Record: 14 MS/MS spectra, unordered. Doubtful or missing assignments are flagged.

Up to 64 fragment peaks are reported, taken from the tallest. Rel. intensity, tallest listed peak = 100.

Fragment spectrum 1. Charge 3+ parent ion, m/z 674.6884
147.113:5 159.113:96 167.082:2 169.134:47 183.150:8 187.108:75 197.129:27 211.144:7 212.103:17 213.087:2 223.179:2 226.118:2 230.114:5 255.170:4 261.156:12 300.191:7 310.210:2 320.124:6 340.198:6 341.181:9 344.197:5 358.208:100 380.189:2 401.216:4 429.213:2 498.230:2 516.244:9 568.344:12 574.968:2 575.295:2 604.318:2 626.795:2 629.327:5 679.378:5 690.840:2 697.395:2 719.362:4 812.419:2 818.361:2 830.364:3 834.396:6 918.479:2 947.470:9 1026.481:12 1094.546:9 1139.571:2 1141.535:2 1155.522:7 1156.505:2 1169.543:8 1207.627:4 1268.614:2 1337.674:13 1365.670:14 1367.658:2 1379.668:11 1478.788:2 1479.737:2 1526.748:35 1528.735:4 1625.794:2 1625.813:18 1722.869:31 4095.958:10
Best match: SVLPVFGDLFLDEPIPNK with a sodium ion in place of a proton (+21.982 Da); the site is not settled
ID confidence: probable
Not ruled out: -
Peak assignments: y1 at 147.113; y2 at 261.156; y3 at 358.208; y5 at 568.344; y6 at 719.362; y7 at 834.396; y8 at 947.470; y9 at 1094.546; y10 at 1207.627; y10(2+) at 604.318; y12 at 1379.668; y13 at 1526.748; y14 at 1625.813; y15 at 1722.869; y16(2+) at 918.479; b2 at 187.108; b3 at 300.191; y3-18 at 340.198; y3-17 at 341.181; a2 at 159.113; internal PV-28 at 169.134; internal LP-28 at 183.150; internal PV at 197.129; internal LP at 211.144; internal PN at 212.103; internal VLP at 310.210; internal FGD at 320.124; internal PVF at 344.197; internal PVFG at 401.216; internal PVFGD at 516.244; internal PVFGDL at 629.327

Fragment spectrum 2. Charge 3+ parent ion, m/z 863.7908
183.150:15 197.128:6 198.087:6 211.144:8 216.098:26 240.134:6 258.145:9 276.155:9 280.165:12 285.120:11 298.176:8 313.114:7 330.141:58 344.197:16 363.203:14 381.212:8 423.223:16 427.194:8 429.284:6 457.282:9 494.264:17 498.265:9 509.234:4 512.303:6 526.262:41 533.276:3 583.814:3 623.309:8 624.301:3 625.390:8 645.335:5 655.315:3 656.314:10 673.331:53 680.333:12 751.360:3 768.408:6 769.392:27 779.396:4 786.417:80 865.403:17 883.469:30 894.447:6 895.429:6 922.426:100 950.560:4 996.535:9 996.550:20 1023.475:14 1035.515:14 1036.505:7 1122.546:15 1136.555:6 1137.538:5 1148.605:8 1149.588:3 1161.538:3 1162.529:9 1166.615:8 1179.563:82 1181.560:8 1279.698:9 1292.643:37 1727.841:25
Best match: (cam)-TGNPVFLPISTLLGSIGNQEAFEK
ID confidence: favoured
Not ruled out: -
Peak assignments: y2 at 276.155; y3 at 423.223; y4 at 494.264; y5 at 623.309; y6 at 751.360; y7 at 865.403; y8 at 922.426; y9 at 1035.515; y10 at 1122.546; y11 at 1179.563; y12 at 1292.643; b2 at 216.098; b3 at 330.141; b4 at 427.194; b5 at 526.262; b6 at 673.331; b7 at 786.417; b8 at 883.469; b9 at 996.550; y2-18 at 258.145; y11-17 at 1162.529; b2-18 at 198.087; b3-17 at 313.114; b5-17 at 509.234; b6-18 at 655.315; b7-18 at 768.408; b7-17 at 769.392; b11-18 at 1166.615; b12-18 at 1279.698; a5 at 498.265; a6 at 645.335; internal LP-28 at 183.150; internal PV at 197.128; internal LP at 211.144; internal PIS-18 at 280.165; internal PIS at 298.176; internal PVF at 344.197; internal PVFL at 457.282; internal PISTLL at 625.390

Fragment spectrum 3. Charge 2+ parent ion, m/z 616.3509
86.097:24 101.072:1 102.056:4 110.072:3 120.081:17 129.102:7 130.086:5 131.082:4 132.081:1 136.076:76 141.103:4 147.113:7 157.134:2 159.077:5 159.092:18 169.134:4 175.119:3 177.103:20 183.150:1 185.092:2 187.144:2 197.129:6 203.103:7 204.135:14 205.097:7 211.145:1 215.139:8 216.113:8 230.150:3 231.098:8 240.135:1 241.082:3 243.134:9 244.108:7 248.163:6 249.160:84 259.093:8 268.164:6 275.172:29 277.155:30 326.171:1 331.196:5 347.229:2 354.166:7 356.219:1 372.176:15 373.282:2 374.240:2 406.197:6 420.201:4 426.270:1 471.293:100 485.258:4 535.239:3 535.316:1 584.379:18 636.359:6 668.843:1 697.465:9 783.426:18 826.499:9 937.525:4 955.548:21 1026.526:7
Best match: not identified

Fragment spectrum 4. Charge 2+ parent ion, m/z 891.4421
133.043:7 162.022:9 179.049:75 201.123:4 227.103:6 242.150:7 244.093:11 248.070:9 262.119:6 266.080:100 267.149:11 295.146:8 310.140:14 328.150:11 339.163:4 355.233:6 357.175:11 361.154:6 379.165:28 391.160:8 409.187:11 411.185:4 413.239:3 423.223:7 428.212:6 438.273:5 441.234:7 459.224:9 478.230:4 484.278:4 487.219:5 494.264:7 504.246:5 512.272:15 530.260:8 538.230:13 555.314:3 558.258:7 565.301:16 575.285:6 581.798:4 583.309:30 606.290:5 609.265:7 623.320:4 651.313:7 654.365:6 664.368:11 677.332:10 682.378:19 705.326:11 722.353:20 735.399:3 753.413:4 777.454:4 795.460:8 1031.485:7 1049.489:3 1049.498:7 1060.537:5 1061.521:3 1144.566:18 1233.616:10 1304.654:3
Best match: FFNELAPETIAAVLSC(cam)
ID confidence: secure
Not ruled out: -
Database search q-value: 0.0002
Termini: one end was not made by the enzyme
Peak assignments: y1 at 179.049; y2 at 266.080; y3 at 379.165; y4 at 478.230; y10 at 1060.537; b2 at 295.146; b3 at 409.187; b4 at 538.230; b5 at 651.313; b6 at 722.353; b9 at 1049.498; b11 at 1233.616; b12 at 1304.654; y2-18 at 248.070; y3-18 at 361.154; b6-17 at 705.326; b9-18 at 1031.485; b10-18 at 1144.566; a2 at 267.149; a5 at 623.320; internal LS at 201.123; internal PE at 227.103; internal AAV at 242.150; internal NE at 244.093; internal FN at 262.119; internal PET-18 at 310.140; internal PET at 328.150; internal IAAV at 355.233; internal NEL at 357.175; internal FNE at 391.160; internal NELA at 428.212; internal PETI at 441.234; internal FNEL at 504.246; internal PETIA at 512.272; internal PETIAA at 583.309; immonium C(cam) at 133.043

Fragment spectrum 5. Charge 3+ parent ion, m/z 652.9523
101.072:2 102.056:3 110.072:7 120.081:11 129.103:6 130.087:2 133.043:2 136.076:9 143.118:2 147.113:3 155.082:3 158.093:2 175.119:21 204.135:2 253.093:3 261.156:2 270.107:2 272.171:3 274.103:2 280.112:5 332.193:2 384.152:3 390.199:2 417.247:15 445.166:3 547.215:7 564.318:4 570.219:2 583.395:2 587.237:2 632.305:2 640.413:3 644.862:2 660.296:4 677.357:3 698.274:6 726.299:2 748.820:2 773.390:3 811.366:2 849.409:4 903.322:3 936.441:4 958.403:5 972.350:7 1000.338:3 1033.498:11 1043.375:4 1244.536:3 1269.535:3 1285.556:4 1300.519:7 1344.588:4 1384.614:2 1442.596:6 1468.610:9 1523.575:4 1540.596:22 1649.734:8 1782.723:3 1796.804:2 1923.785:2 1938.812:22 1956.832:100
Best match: no confident match

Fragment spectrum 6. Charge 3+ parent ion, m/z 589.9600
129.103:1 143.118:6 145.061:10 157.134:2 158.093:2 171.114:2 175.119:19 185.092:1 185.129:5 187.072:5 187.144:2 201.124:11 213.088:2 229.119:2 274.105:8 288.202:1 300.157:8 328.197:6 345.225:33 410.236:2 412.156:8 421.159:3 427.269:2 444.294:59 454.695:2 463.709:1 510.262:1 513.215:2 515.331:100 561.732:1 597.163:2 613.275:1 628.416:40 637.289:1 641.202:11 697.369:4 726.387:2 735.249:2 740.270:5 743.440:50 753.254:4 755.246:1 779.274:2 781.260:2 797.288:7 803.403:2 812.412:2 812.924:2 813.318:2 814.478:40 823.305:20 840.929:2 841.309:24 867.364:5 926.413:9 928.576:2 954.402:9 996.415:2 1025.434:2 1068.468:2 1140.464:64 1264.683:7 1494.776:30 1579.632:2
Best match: SGETEDVTIADIAVGLR and a sodium ion in place of a proton (+21.982 Da), position not fixed by the fragments
ID confidence: probable
Not ruled out: -
Peak assignments: y1 at 175.119; y2 at 288.202; y3 at 345.225; y4 at 444.294; y5 at 515.331; y6 at 628.416; y7 at 743.440; y8 at 814.478; y12 at 1264.683; y13(2+) at 697.369; y14 at 1494.776; y15(2+) at 812.412; y16(2+) at 840.929; b2 at 145.061; b3 at 274.105; b6 at 641.202; b7 at 740.270; b8 at 841.309; b9 at 954.402; b10 at 1025.434; b11 at 1140.464; y1-17 at 158.093; y3-17 at 328.197; y4-17 at 427.269; y15-18(2+) at 803.403; b8-18 at 823.305; a8 at 813.318; a9 at 926.413; internal AV-28 at 143.118; internal IA-28 at 157.134; internal AV at 171.114; internal IA at 185.129; internal GE at 187.072; internal VT at 201.124; internal DI at 229.119; internal IAD at 300.157

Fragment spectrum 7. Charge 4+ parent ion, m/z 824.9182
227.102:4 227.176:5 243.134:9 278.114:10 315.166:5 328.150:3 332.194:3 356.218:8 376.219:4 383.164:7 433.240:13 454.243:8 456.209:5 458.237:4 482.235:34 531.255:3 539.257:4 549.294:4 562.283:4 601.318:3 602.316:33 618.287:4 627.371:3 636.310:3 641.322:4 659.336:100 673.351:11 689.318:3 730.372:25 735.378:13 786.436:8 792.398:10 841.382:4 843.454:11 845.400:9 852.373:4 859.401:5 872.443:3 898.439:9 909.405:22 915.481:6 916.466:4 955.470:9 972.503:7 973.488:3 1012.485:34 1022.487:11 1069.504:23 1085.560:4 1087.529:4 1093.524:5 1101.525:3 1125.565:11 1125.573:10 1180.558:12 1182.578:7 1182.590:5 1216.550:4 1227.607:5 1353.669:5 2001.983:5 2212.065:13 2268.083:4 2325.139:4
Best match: ASSHVPGVYNILDLEEEKTEIELAPETQK(cam)
ID confidence: uncertain
Not ruled out: ASSHVPGVYNILDLEEEKTEIELAPE(cam)TQK - outside chance
The peaks do not settle the modification site.
Peak assignments, assuming the first: y2 at 332.194; y3 at 433.240; y4 at 562.283; y5 at 659.336; y6 at 730.372; y7 at 843.454; y8 at 972.503; b4 at 383.164; b5 at 482.235; b7 at 636.310; b8 at 735.378; b9 at 898.439; b10 at 1012.485; b11 at 1125.565; b13 at 1353.669; b20 at 2212.065; b21 at 2325.139; b22(2+) at 1227.607; b26(3+) at 955.470; y2-17 at 315.166; y5-18 at 641.322; a5 at 454.243; internal PE at 227.102; internal IL at 227.176; internal LE at 243.134; internal YN at 278.114; internal PET at 328.150; internal IEL at 356.218; internal PETQ at 456.209; internal PGVYN at 531.255

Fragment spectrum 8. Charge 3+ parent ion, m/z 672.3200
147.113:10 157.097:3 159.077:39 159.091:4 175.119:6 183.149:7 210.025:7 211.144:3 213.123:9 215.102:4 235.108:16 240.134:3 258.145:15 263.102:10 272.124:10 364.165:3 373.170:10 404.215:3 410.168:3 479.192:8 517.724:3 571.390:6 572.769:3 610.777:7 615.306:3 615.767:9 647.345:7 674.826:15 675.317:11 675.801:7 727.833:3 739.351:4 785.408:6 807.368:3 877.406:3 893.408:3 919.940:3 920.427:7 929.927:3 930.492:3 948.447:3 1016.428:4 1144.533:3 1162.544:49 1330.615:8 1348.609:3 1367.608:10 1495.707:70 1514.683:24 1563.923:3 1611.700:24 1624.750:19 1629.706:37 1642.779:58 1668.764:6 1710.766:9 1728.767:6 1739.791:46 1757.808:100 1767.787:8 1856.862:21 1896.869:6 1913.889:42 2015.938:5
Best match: TGVDFFSVPIELGPNGAEK with a calcium ion in place of two protons (+37.947 Da); the site is not settled
ID confidence: probable
Not ruled out: -
Peak assignments: y1 at 147.113; y4 at 404.215; y6 at 615.306; y8 at 785.408; y11 at 1162.544; y13(2+) at 674.826; y14 at 1495.707; y15 at 1642.779; y16 at 1757.808; y17 at 1856.862; y18 at 1913.889; b2 at 159.077; b3 at 258.145; b4 at 373.170; b16 at 1668.764; b17 at 1739.791; y11-18 at 1144.533; y11-18(2+) at 572.769; y13-18 at 1330.615; y14-18(2+) at 739.351; y15-18 at 1624.750; y17-18(2+) at 919.940; y17-17(2+) at 920.427; y18-17 at 1896.869; y18-18(2+) at 948.447; b3-18 at 240.134; internal GV at 157.097; internal PI-28 at 183.149; internal PI at 211.144; internal VD at 215.102; internal FS at 235.108; internal DF at 263.102; internal GVD at 272.124; internal DFF at 410.168

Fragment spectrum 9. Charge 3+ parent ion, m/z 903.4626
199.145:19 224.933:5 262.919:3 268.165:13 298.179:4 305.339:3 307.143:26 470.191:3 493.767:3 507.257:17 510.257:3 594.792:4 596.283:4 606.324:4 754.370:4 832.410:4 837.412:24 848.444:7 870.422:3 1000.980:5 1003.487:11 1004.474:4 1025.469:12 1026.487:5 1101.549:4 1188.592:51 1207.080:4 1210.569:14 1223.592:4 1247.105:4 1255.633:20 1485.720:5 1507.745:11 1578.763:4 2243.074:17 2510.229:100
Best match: VVPAVNQIENHPSLPQDEIVSLC(cam)K plus a sodium ion in place of a proton (+21.982 Da), site not determined
ID confidence: uncertain
Not ruled out: -
Peak assignments: y2 at 307.143; y4 at 507.257; y5 at 606.324; y7 at 848.444; y10 at 1210.569; y13 at 1507.745; y13(2+) at 754.370; y17(2+) at 1000.980; y19 at 2243.074; y21(2+) at 1207.080; y22 at 2510.229; y22(2+) at 1255.633; y22(3+) at 837.412; b2 at 199.145; b20(2+) at 1101.549; y22-17(2+) at 1247.105; internal VPA at 268.165

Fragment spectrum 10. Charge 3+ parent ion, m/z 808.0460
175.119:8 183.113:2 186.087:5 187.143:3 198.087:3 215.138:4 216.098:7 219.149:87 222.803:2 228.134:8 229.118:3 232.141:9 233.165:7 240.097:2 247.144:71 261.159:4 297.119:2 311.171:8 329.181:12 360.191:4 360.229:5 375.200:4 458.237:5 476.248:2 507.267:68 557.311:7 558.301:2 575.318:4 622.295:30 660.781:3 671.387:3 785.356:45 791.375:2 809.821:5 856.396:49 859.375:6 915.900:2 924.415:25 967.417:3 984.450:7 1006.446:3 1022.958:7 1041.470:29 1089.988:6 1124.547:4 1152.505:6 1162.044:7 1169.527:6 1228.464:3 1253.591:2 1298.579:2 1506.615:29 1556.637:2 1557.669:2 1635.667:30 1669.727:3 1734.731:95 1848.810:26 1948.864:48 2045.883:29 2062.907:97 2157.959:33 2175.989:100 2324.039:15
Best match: VFLNTIVEGEEQGQAYDFQGR, carrying a sodium ion in place of a proton (+21.982 Da) at an undetermined site
ID confidence: probable
Not ruled out: -
Peak assignments: y1 at 175.119; y2 at 232.141; y4 at 507.267; y5 at 622.295; y6 at 785.356; y7 at 856.396; y8 at 984.450; y9 at 1041.470; y10 at 1169.527; y11 at 1298.579; y13 at 1506.615; y14 at 1635.667; y15 at 1734.731; y16(2+) at 924.415; y17 at 1948.864; y19 at 2175.989; y20(2+) at 1162.044; b2 at 247.144; b3 at 360.229; b5 at 575.318; b10 at 1124.547; b11 at 1253.591; y8-17 at 967.417; y10-17 at 1152.505; y14-17(2+) at 809.821; y16-17(2+) at 915.900; y18-18(2+) at 1022.958; y19-18 at 2157.959; b5-18 at 557.311; b18-17 at 2045.883; a2 at 219.149; internal QG at 186.087; internal TI-28 at 187.143; internal NT-18 at 198.087; internal TI at 215.138; internal NT at 216.098; internal LN at 228.134; internal VE at 229.118; internal FL-28 at 233.165; internal FL at 261.159; internal LNT-18 at 311.171; internal LNT at 329.181; internal FLN at 375.200; internal FLNT at 476.248

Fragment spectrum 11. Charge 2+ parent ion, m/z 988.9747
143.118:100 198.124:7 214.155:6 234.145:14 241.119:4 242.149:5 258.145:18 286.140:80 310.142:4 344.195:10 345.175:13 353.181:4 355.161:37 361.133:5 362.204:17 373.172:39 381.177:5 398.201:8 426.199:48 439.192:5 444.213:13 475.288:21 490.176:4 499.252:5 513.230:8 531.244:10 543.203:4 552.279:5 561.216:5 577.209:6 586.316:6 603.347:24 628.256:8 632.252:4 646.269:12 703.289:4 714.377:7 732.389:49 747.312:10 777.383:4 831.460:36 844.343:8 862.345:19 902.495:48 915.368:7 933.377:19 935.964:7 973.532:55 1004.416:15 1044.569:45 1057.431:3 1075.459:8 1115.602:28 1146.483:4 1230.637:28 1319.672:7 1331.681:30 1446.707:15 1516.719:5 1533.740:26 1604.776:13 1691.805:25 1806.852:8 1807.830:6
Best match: (cam)-IDSASDTDAAAAVEQLQSK
ID confidence: probable
Not ruled out: -
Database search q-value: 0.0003
Peak assignments: y2 at 234.145; y3 at 362.204; y4 at 475.288; y5 at 603.347; y6 at 732.389; y7 at 831.460; y8 at 902.495; y9 at 973.532; y10 at 1044.569; y11 at 1115.602; y12 at 1230.637; y13 at 1331.681; y14 at 1446.707; y15 at 1533.740; y16 at 1604.776; y17 at 1691.805; y18 at 1806.852; b2 at 286.140; b3 at 373.172; b4 at 444.213; b5 at 531.244; b6 at 646.269; b7 at 747.312; b8 at 862.345; b9 at 933.377; b10 at 1004.416; b11 at 1075.459; b12 at 1146.483; y3-18 at 344.195; y5-17 at 586.316; y6-18 at 714.377; y15-17 at 1516.719; b3-18 at 355.161; b4-18 at 426.199; b5-18 at 513.230; b6-18 at 628.256; b9-18 at 915.368; a1 at 143.118; a2 at 258.145; a3 at 345.175; internal QL-28 at 214.155; internal QL at 242.149; internal DSAS at 361.133; internal EQLQ at 499.252

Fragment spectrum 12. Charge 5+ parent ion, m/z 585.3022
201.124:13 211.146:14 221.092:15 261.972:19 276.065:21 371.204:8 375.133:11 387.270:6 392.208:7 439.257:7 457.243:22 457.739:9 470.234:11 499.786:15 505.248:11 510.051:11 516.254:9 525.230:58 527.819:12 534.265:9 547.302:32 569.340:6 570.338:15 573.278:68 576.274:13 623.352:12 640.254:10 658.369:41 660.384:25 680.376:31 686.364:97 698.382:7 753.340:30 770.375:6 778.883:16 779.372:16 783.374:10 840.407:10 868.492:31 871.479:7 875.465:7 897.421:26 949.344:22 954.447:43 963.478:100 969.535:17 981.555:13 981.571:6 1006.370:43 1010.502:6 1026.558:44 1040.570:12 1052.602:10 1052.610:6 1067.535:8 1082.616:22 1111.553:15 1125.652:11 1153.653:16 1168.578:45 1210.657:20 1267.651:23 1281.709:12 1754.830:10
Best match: RVDKLEDLLAQC(cam)DVVTINC(cam)PLH(cam)EK
ID confidence: uncertain
Not ruled out: RVDKLEDLLAQC(cam)DVVTINC(cam)PLHE(cam)K - outside chance
The peaks do not settle the modification site.
Peak assignments, assuming the first: y3 at 470.234; y5 at 680.376; y6 at 840.407; y7 at 954.447; y8 at 1067.535; y8(2+) at 534.265; y9 at 1168.578; y10 at 1267.651; b3 at 371.204; b8 at 969.535; b9 at 1082.616; b10 at 1153.653; b11 at 1281.709; b13(2+) at 778.883; y9-17(2+) at 576.274; b13-17(2+) at 770.375; internal C(cam)DV at 375.133

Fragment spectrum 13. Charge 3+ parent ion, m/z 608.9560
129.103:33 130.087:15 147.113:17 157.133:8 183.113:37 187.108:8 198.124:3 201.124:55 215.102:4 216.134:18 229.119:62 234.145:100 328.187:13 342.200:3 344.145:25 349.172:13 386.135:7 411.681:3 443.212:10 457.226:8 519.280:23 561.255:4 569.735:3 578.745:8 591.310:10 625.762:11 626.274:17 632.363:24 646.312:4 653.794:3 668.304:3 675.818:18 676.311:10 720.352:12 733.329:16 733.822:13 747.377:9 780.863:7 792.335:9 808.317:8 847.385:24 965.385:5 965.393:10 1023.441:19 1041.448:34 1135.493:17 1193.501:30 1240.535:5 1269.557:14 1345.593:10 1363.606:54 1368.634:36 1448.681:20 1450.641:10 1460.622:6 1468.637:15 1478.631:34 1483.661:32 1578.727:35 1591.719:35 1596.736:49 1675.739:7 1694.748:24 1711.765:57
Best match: LDLDVLDGAQDLGLDSK plus a calcium ion in place of two protons (+37.947 Da), site not determined
ID confidence: probable
Not ruled out: -
Peak assignments: y1 at 147.113; y2 at 234.145; y3 at 349.172; y5 at 519.280; y6 at 632.363; y11(2+) at 578.745; y12 at 1269.557; y13 at 1368.634; y14 at 1483.661; y15 at 1596.736; y16 at 1711.765; b2 at 229.119; b3 at 342.200; b4 at 457.226; b11 at 1193.501; b13 at 1363.606; b15 at 1591.719; y1-18 at 129.103; y1-17 at 130.087; y2-18 at 216.134; y11-18(2+) at 569.735; y12-18(2+) at 626.274; y13-18(2+) at 675.818; y13-17(2+) at 676.311; y14-18(2+) at 733.329; y14-17(2+) at 733.822; y15-18 at 1578.727; y16-17 at 1694.748; y16-18(2+) at 847.385; b13-18 at 1345.593; a2 at 201.124; internal DV-28 at 187.108; internal DV at 215.102; internal LDV at 328.187; internal DLD at 344.145; internal DLDV at 443.212

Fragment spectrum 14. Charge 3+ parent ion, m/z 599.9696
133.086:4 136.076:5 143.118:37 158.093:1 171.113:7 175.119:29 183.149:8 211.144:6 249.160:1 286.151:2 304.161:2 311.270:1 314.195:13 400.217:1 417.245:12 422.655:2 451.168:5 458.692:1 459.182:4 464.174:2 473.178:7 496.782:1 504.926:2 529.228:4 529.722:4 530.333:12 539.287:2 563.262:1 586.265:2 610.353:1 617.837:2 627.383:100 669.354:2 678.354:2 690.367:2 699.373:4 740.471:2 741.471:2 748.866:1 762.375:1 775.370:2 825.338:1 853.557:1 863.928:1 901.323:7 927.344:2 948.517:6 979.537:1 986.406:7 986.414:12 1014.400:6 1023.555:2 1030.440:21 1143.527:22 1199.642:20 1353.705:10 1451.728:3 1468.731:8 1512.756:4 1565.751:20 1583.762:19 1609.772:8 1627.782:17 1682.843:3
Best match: AVDDYIETLIPLLER with a calcium ion in place of two protons (+37.947 Da) (unlocalised)
ID confidence: probable
Not ruled out: -
Peak assignments: y1 at 175.119; y2 at 304.161; y3 at 417.245; y4 at 530.333; y5 at 627.383; y5(2+) at 314.195; y6 at 740.471; y7 at 853.557; y10(2+) at 617.837; y11(2+) at 699.373; y12 at 1512.756; y12(3+) at 504.926; y13 at 1627.782; y14(2+) at 863.928; b2 at 171.113; y1-17 at 158.093; y2-18 at 286.151; y3-17 at 400.217; y5-17 at 610.353; y11-18(2+) at 690.367; y13-18 at 1609.772; b8-18 at 927.344; a2 at 143.118; internal IP-28 at 183.149; internal IP at 211.144; immonium Y at 136.076

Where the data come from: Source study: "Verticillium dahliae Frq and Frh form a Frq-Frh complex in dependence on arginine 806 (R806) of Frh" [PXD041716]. organism=Verticillium dahliae JR2. The study tests whether the clock proteins Frq and Frh of the plant pathogenic fungus Verticillium dahliae form a complex, and whether this depends on arginine 806 of Frh. GFP pull-downs from strains expressing Frh-GFP or Frh(R806H)-GFP were compared with a wild-type control carrying free GFP, in three biological replicates. The proteins had been digested by trypsin. Instrument = Q Exactive HF. Fragment m/z values are singly charged equivalents where a charge could be assigned, and as recorded otherwise.